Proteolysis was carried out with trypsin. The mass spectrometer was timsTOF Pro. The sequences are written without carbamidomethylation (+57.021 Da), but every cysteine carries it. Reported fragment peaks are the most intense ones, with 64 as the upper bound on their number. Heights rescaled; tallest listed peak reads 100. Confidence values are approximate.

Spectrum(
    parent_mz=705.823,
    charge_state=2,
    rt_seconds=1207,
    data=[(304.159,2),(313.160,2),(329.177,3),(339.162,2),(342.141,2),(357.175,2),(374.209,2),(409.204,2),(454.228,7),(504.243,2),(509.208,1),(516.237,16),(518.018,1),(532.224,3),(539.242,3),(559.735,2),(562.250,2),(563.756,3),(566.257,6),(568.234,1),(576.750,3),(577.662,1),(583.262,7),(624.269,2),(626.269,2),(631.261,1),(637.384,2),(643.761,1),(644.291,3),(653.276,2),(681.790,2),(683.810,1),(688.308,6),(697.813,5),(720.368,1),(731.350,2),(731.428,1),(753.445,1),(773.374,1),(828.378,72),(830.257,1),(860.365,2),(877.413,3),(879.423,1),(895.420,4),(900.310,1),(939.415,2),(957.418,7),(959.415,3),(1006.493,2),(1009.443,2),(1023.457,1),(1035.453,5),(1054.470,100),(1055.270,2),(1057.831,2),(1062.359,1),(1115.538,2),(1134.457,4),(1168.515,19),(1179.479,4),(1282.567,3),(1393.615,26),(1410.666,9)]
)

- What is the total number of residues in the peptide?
  Residue count: 12.

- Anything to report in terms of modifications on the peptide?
  Yes, it carries acetylation on the N-terminus.

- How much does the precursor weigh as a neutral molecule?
  1409.631 Da, which is the difference m/z − 1.00728 multiplied by 2.

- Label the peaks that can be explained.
  y2 +ER = 304.159; y4 +PD = 516.237; y5 +Q = 644.291; y7 +PS = 828.378; y8 +E = 957.418; y9 +P = 1054.470; y10 +N = 1168.515; b3 +[Acetyl]-SLN = 357.175; b4 +P = 454.228; b5 +E = 583.262; y8-H2O = 939.415; b3-H2O = 339.162; a3 = 329.177; PEPSQ internal = 539.242

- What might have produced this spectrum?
  1. [Acetyl]-SLNPEPSQPDER: confident

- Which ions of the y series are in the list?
  y2, y4, y5, y7, y8, y9 and y10.